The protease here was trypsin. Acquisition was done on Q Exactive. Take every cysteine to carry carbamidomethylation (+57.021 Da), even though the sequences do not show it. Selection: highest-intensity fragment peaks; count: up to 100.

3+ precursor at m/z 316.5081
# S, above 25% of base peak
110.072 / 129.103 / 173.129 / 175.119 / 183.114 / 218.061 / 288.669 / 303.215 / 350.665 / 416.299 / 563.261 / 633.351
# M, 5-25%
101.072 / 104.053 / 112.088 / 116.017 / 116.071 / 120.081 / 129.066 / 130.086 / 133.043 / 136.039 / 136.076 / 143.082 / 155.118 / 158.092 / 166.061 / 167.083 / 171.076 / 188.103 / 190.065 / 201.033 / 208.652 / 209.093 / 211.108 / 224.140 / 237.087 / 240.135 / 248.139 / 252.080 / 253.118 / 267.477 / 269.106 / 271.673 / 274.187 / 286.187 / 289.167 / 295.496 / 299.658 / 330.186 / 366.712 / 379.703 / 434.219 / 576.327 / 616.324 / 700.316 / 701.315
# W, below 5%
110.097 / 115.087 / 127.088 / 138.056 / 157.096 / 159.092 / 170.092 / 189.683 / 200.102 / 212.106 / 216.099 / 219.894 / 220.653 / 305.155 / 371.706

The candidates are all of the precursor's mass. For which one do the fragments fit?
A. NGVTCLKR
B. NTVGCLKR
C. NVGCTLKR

B, which is NTVGCLKR.

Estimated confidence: 99%
Interpreted peaks:
- 112.088: immonium R-NH3
- 133.043: immonium C(cam)
- 158.092: y1-NH3
- 175.119: y1
- 188.103: a2
- 208.652: y3++
- 216.099: b2
- 286.187: y2-NH3
- 288.669: y4++
- 303.215: y2
- 366.712: y6++
- 416.299: y3
- 576.327: y4
- 616.324: y5-NH3
- 633.351: y5